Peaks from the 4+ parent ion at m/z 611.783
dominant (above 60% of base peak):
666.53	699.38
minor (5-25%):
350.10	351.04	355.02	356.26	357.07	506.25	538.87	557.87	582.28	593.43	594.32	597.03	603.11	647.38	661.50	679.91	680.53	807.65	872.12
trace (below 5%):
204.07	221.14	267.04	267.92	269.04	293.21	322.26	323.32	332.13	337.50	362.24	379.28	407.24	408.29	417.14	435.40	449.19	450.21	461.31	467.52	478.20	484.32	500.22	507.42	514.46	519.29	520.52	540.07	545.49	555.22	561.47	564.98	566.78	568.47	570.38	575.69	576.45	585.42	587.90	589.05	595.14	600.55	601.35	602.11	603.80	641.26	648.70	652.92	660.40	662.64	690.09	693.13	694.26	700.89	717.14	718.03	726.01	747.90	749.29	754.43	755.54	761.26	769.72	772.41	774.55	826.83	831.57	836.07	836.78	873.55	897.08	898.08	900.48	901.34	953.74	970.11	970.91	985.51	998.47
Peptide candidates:
#1 (+57.02)-YWVPVEYEEEEKTEDKEGK - 65%
Measured neutral mass: 2443.103 Da
Marked peaks: 807.65: y13^2, 538.87: y13^3, 647.38: y16^3, 407.24: b2, 506.25: b3, 507.42: b3 isotope

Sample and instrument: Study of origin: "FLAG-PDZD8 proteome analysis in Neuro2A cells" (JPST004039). The sample was obtained from Mus musculus. Conditions of this sample: strain: Neuro2A; material: cells; extract: anti-FLAG immunoprecipitate. Digestion was done with trypsin. What were the spectra measured on? LTQ Orbitrap. Fragment masses are of low resolution, good to about 0.5 m/z.